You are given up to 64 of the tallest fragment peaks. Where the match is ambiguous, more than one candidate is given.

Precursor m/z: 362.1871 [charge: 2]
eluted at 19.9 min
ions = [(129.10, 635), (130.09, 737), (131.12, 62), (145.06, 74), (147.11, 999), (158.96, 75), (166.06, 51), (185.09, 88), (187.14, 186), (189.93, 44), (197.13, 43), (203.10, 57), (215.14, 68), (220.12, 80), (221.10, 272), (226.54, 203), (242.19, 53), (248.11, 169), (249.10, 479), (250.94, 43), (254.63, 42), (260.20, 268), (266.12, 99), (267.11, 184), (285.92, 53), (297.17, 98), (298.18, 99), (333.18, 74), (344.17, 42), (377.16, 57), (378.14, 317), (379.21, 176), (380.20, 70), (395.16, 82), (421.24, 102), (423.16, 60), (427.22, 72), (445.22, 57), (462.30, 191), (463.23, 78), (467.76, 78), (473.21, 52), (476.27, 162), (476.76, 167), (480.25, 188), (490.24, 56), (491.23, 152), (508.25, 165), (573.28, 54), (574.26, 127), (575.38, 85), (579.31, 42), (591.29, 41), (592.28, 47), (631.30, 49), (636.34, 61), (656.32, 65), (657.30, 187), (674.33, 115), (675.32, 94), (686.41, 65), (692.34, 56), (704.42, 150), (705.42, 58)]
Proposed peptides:
1. SGVFGEK (confidence 0.98)
Molecular formula: C32H50N8O11 | Precursor error: -0.4 ppm | Bond coverage: 5 of 6 | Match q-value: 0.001 | Stretches of unproven order: G5-E6
Assignments:
129.10  y(1)-H2O
130.09  y(1)-NH3
145.06  b(2)
147.11  y(1)
333.18  y(3)
480.25  y(4)
579.31  y(5)
636.34  y(6)
Probably co-isolated: LQHELTTIK, 3+, precursor 361.54. Ions: y(2) 260.20, b(3) 379.21, y(4) 462.30, b(4) 508.25, y(5) 575.38, y(6) 704.42

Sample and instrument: The sample derives from Fomitopsis pinicola. The protein sample was treated with trypsin for digestion. Spectra were acquired on Orbitrap Exploris 480.